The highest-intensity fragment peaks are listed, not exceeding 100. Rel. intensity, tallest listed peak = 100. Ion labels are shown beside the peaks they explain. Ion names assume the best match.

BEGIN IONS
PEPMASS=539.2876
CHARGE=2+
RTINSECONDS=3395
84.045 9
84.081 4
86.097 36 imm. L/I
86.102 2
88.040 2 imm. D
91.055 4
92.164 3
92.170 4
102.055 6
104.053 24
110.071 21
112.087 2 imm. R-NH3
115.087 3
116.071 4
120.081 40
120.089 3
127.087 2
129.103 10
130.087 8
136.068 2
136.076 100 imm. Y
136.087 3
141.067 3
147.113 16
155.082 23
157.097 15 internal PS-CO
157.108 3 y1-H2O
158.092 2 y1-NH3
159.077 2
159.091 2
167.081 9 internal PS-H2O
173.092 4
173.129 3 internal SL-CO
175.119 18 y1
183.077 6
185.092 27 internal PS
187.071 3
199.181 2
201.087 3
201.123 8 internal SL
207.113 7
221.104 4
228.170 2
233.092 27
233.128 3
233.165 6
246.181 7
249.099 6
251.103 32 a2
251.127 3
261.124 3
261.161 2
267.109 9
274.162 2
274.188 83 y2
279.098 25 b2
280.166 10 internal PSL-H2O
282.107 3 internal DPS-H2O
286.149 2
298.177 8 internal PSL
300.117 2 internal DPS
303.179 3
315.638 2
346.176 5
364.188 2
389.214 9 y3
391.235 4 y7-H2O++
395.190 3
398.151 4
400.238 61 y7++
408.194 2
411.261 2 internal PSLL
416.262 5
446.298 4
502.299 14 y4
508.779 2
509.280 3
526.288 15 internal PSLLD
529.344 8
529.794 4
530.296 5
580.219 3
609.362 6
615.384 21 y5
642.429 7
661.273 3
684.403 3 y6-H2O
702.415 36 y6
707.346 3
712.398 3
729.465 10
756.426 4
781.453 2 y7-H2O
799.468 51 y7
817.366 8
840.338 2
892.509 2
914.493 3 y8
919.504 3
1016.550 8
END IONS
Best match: YDPSLLDVR
Probability: 0.99
Mods: none
Elemental formula: C48H76N12O16
Calculated monoisotopic mass: 1076.5502 Da
Error: +9.7 ppm
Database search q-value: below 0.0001
Source protein: Carbonic anhydrase-related protein (Ca8, P28651)
Observed mass: 1076.561 Da
Order not shown by the fragments: none

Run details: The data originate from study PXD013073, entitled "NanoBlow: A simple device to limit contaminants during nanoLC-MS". In terms of species, the sample is from Mus musculus. Conditions of this sample: material: brain tryptic digest; dose: 100 ng peptide injected. The digesting enzyme was trypsin. Recorded with HCD fragmentation (instrument: Q Exactive).